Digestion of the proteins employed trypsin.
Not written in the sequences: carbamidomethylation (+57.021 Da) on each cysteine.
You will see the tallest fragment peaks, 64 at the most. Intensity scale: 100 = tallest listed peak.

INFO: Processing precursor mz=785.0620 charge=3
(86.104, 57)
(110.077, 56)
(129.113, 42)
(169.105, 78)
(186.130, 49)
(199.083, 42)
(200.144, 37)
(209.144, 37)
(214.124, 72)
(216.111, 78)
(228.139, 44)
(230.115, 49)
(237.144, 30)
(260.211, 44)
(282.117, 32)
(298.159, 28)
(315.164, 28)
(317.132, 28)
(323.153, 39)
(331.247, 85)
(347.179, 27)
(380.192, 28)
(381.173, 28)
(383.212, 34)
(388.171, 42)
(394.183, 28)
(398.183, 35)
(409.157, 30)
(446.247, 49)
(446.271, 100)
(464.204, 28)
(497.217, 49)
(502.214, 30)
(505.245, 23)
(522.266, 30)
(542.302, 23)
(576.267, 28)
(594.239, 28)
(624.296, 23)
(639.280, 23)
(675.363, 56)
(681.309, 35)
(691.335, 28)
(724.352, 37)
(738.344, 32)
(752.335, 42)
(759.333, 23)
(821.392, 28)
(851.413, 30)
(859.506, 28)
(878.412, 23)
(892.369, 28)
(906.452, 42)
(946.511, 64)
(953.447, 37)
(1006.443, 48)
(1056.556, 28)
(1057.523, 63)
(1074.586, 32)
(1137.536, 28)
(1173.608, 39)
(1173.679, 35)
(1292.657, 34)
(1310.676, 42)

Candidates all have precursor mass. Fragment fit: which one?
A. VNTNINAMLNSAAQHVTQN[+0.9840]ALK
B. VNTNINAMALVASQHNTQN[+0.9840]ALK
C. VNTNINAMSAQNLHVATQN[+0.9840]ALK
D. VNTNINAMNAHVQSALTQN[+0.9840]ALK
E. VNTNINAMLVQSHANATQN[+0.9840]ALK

VNTNINAMNAHVQSALTQN[+0.9840]ALK, labeled D.

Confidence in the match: 95%
Peak assignments:
186.130,a2
214.124,b2
315.164,b3
317.132,internal NAM
323.153,internal NAH
331.247,y3
388.171,internal AMNA
446.271,y4
542.302,b5
675.363,y6
859.506,y8
906.452,y17^2+
946.511,y9
1056.556,y10-H2O
1057.523,y10-NH3
1074.586,y10
1173.679,y11
1292.657,y12-H2O
1310.676,y12